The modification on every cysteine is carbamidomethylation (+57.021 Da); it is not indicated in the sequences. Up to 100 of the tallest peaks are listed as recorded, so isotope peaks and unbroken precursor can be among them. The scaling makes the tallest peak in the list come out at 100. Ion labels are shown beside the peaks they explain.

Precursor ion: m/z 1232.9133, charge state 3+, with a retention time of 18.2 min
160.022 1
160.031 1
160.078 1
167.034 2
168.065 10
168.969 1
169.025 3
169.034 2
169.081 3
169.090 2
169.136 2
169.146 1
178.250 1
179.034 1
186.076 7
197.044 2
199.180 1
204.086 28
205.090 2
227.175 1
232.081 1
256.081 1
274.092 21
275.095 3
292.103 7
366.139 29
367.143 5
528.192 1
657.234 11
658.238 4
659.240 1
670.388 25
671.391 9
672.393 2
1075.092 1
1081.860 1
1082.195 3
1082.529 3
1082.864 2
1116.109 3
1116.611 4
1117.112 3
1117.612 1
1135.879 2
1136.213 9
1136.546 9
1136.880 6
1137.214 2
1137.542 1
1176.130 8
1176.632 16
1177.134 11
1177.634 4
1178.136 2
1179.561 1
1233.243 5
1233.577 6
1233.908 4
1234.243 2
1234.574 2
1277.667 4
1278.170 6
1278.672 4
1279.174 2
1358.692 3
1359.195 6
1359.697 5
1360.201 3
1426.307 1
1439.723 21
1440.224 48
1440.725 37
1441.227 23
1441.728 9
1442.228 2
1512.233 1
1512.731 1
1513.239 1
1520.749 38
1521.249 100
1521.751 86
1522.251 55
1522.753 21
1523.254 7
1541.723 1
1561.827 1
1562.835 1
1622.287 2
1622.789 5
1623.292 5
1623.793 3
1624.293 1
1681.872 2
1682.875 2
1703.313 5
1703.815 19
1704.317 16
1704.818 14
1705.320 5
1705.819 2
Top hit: unidentified

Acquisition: The biological material was derived from Homo sapiens. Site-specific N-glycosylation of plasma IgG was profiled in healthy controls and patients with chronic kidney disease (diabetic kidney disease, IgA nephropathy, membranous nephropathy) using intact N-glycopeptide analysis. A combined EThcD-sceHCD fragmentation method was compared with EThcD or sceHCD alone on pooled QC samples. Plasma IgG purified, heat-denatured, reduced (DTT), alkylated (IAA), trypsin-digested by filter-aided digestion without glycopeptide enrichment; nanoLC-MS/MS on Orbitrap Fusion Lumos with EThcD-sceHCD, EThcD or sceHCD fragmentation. Recorded for this sample: material: blood plasma IgG; clinical group: healthy control. The proteins had been digested by trypsin. MS2 spectra: HCD, acquired on Orbitrap Fusion Lumos.